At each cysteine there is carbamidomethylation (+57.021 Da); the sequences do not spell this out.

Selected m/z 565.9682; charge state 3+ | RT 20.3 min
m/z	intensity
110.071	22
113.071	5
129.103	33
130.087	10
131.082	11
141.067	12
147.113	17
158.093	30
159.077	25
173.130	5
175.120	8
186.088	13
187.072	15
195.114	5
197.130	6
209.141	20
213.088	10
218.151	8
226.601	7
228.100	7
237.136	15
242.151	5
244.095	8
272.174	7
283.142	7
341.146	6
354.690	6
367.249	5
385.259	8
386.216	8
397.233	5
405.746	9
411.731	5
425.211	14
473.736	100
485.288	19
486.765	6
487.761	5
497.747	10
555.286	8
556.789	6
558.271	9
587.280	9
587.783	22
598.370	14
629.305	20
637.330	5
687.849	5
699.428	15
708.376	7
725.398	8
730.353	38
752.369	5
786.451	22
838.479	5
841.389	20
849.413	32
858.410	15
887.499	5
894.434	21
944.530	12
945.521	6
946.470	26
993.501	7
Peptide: KKQPDQLQTAD[Dehydrated]GWAK, fairly confident
Calculated monoisotopic mass: 1694.8740 Da
Error: +5.2 ppm
Explained intensity: 25%
Bond coverage: 9 of 14
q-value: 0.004
Residues whose order the peaks leave open: P4-Q6, D11-W13
Peak labels: 129.103 [b2²⁺], 130.087 [y1-NH3], 147.113 [y1], 218.151 [y2], 341.146 [int QPD], 354.690 [b6-NH3²⁺], 367.249 [b3-H2O], 385.259 [b3], 558.271 [y5], 629.305 [y6], 708.376 [b6-NH3], 725.398 [b6], 730.353 [y7], 838.479 [b7], 841.389 [y8-NH3], 858.410 [y8]

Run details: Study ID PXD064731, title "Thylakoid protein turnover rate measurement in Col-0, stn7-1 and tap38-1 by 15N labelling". Sampled organism(s): Arabidopsis thaliana. Conditions of this sample: strain: Col-0; genotype: wild type; treatment: 15N metabolic labelling. enzyme=trypsin. Precursors were fragmented using HCD; instrument: Orbitrap Exploris 240.